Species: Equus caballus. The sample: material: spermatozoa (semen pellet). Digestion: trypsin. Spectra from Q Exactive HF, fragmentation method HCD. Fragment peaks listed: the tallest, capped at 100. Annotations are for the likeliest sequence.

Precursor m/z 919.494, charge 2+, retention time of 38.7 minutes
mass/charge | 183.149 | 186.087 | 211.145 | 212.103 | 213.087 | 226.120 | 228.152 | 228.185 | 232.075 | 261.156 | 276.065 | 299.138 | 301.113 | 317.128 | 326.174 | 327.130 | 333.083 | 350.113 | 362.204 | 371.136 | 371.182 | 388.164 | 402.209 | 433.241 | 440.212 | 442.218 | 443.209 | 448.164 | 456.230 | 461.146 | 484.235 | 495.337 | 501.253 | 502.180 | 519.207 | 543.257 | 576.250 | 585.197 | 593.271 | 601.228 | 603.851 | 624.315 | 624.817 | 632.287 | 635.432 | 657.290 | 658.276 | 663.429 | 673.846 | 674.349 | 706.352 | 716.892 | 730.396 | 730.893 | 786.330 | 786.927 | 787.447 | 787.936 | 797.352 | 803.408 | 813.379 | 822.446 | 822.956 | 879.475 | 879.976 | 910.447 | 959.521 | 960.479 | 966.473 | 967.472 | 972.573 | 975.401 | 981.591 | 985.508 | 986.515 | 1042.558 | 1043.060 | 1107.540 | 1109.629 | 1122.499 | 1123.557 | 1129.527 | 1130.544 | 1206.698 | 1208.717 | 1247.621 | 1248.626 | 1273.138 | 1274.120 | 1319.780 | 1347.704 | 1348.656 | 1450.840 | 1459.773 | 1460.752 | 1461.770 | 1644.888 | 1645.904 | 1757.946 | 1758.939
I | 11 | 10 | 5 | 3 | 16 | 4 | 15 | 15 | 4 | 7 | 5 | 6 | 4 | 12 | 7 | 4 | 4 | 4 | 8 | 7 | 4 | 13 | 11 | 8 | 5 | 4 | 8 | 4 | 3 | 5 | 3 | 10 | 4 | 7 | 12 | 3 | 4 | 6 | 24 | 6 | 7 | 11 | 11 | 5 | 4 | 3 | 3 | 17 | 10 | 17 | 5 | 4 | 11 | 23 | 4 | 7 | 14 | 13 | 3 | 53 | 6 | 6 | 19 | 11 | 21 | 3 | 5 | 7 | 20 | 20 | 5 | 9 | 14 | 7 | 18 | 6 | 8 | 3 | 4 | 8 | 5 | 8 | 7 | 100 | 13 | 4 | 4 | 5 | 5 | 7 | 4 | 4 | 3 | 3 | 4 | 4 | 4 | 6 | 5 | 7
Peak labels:
b2: 186.087
internal-PGA: 226.120
b3: 317.128
b4-NH3: 371.136
b4: 388.164
b5-NH3: 502.180
b5: 519.207
y12++: 603.851
b6: 632.287
y9: 981.591
y11: 1109.629
y12: 1206.698
y13: 1319.780
Assignment: ANMAMIPGAPIQGQLVAR (85%)
Protein match: Syndecan binding protein (SDCBP, A0A9L0T830)
Taxon: Equus caballus
Residues the ladder does not order: A1-N2, G8-A9, P10-R18